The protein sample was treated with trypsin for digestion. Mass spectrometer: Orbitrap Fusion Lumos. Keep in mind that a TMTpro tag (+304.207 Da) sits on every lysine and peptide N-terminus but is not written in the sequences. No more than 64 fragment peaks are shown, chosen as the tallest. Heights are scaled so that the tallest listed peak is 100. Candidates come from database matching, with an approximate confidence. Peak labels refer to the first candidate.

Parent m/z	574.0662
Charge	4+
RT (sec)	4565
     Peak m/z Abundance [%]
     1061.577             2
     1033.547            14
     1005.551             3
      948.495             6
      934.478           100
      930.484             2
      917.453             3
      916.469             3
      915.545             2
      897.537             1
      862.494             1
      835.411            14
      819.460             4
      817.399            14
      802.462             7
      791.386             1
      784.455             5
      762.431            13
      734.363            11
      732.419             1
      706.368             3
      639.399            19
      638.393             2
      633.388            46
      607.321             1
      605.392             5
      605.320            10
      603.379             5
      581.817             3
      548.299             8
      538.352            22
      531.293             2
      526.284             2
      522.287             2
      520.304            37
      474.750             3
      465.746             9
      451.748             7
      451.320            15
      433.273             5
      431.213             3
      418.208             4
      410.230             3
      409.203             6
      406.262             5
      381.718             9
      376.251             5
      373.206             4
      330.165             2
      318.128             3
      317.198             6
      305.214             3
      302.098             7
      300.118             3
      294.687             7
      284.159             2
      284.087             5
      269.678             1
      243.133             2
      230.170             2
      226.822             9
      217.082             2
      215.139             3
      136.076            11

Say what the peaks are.
451.32 [y1 +K] | 538.35 [y2 +S] | 269.68 [y2(2+)] | 639.40 [y3 +T] | 802.46 [y4 +Y] | 915.55 [y5 +L] | 376.25 [b1 +A] | 433.27 [b2 +G] | 548.30 [b3 +N[+0.9840]] | 605.32 [b4 +G] | 734.36 [b5 +E] | 835.41 [b6 +T] | 948.50 [b7 +I] | 1061.58 [b8 +L] | 784.46 [y4-H2O] | 897.54 [y5-H2O] | 817.40 [b6-H2O] | 930.48 [b7-H2O] | 520.30 [a3] | 706.37 [a5] | 284.09 [int N[+0.9840]GE-H2O] | 300.12 [int TSE-H2O] | 302.10 [int N[+0.9840]GE] | 318.13 [int TSE] | 330.17 [int SEL] | 431.21 [int LTSE] | 136.08 [Y immonium] | 305.21 [tag ion]

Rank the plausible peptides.
AGN[+0.9840]GETILTSELYTSK (confidence 99%)

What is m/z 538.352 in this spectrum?
That's y2 at m/z 538.352, in other words the last 2 residues (SK), charge 1+.

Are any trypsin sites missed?
No, none.

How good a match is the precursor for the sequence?
We calculate m/z 574.0659, so the error is +0.5 ppm.

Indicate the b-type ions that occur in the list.
b1, b2, b3, b4, b5, b6, b7 and b8.